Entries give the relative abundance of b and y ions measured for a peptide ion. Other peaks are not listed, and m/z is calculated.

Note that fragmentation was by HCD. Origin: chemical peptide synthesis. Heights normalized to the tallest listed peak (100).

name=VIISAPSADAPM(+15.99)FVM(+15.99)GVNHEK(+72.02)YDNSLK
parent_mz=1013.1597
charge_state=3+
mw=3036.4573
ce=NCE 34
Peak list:
[147.113]=41 = y1
[213.160]=100 = b2
[260.197]=15 = y2
[326.244]=8 = b3
[347.229]=9 = y3
[413.276]=7 = b4
[461.272]=25 = y4
[576.299]=15 = y5
[739.362]=11 = y6
[939.478]=16 = y7
[1056.990]=8 = y17++
[1068.521]=15 = y8
[1185.541]=8 = y20++
[1205.580]=25 = y9
[1319.623]=27 = y10
[1475.713]=24 = y12
[1622.748]=9 = y13

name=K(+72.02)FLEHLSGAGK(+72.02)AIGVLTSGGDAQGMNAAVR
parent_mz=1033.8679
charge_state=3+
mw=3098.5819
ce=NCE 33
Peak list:
[175.119]=29 = y1
[274.187]=10 = y2
[345.224]=15 = y3
[348.192]=9 = b2
[416.262]=11 = y4
[461.276]=5 = b3
[530.305]=19 = y5
[590.318]=10 = b4
[656.848]=68 = b11++
[661.345]=8 = y6
[692.367]=68 = b12++
[718.366]=57 = y7
[727.377]=14 = b5
[748.909]=8 = b13++
[777.420]=19 = b14++
[826.954]=5 = b15++
[840.461]=27 = b6
[846.425]=29 = y8
[917.462]=63 = y9
[927.493]=16 = b7
[984.515]=9 = b8
[1032.489]=17 = y10
[1034.557]=8 = b20++
[1055.552]=28 = b9
[1089.511]=38 = y11
[1112.573]=28 = b10
[1146.532]=97 = y12
[1233.564]=90 = y13
[1312.690]=31 = b11
[1334.612]=100 = y14
[1383.727]=52 = b12
[1447.696]=65 = y15
[1496.811]=24 = b13
[1546.764]=8 = y16
[1553.832]=16 = b14
[1603.786]=26 = y17
[1652.901]=11 = b15
[1716.870]=4 = y18
[1765.985]=5 = b16

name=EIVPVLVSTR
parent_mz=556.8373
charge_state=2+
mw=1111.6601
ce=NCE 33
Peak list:
[175.119]=5 = y1
[243.134]=32 = b2
[276.167]=1 = y2
[337.713]=1 = y6++
[342.202]=2 = b3
[363.199]=7 = y3
[386.240]=23 = y7++
[435.774]=2 = y8++
[439.255]=1 = b4
[462.267]=11 = y4
[492.316]=1 = y9++
[538.324]=1 = b5
[575.351]=33 = y5
[651.408]=1 = b6
[674.420]=11 = y6
[771.472]=100 = y7
[870.541]=13 = y8
[983.625]=1 = y9

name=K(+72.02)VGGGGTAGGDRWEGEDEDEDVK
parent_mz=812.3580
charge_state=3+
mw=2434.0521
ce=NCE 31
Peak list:
[147.113]=24 = y1
[181.108]=1 = y3++
[246.181]=35 = y2
[300.192]=20 = b2
[315.166]=3 = b7++
[350.685]=1 = b8++
[357.213]=17 = b3
[361.208]=5 = y3
[414.235]=2 = b4
[465.220]=1 = b11++
[471.256]=1 = b5
[490.251]=3 = y4
[543.270]=1 = b12++
[605.278]=2 = y5
[629.325]=2 = b7
[729.342]=1 = b15++
[734.320]=13 = y6
[753.821]=3 = y12++
[757.384]=1 = b9
[811.334]=1 = y13++
[839.845]=2 = y14++
[868.356]=3 = y15++
[903.874]=4 = y16++
[915.898]=2 = b18++
[929.432]=1 = b11
[954.398]=2 = y17++
[982.909]=2 = y18++
[1011.420]=8 = y19++
[1035.411]=4 = y9
[1037.933]=1 = b20++
[1039.930]=6 = y20++
[1068.441]=100 = y21++
[1117.975]=14 = y22++
[1164.454]=1 = y10
[1400.655]=1 = b14
[1506.634]=1 = y12
[1735.704]=1 = y15

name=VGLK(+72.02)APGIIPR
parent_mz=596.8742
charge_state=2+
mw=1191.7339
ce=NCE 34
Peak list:
[157.097]=3 = b2
[175.119]=20 = y1
[270.181]=3 = b3
[271.171]=1 = b5++
[272.172]=10 = y2
[326.711]=5 = y6++
[385.256]=5 = y3
[470.297]=5 = b4
[498.340]=2 = y4
[518.829]=1 = y9++
[541.334]=3 = b5
[547.340]=2 = y10++
[555.361]=6 = y5
[652.414]=100 = y6
[723.451]=58 = y7
[923.567]=22 = y8
[1036.651]=3 = y9
[1093.673]=5 = y10

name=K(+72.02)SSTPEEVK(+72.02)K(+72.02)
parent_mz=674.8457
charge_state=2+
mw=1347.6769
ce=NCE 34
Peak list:
[219.134]=3 = y1
[288.155]=51 = b2
[375.187]=21 = b3
[437.232]=9 = y6++
[476.235]=5 = b4
[487.756]=1 = y7++
[647.361]=3 = y4
[776.404]=6 = y5
[873.456]=100 = y6
[974.504]=18 = y7
[1061.536]=49 = y8
[1130.558]=3 = b9
[1148.568]=38 = y9